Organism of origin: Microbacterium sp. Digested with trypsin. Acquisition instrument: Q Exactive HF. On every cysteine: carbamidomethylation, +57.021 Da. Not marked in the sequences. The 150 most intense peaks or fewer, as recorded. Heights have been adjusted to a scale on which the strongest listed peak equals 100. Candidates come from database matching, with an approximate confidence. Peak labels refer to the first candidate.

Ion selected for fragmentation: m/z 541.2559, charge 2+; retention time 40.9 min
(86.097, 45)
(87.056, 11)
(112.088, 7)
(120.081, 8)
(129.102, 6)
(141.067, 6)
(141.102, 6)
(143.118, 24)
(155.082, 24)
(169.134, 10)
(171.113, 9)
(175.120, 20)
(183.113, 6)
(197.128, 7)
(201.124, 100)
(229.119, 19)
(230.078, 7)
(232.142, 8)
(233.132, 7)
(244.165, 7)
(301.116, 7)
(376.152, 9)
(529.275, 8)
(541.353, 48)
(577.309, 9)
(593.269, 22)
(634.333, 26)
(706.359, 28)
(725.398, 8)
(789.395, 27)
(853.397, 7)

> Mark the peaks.
201.124 a2, 86.097 imm. L/I, 706.359 y6, 789.395 y7-CH4SO, 593.269 y5, 175.120 y1, 229.119 b2, 376.152 b3, 529.275 y5-CH4SO, 232.142 y2, 853.397 y7, 112.088 imm. R-NH3

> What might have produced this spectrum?
DIM(ox)IDM(ox)VGR
Chance of being right: 0.85
Close rivals: DLM(ox)LDM(ox)VGR (0.10)

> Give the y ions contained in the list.
y1, y2, y5, y6 and y7.

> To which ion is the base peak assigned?
Identity of m/z 201.124: a2 - the first 2 residues (DI), charge 1+, minus CO.

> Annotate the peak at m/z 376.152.
The ion at m/z 376.152 is b3, corresponding to the first 3 residues (DIM), charge 1+.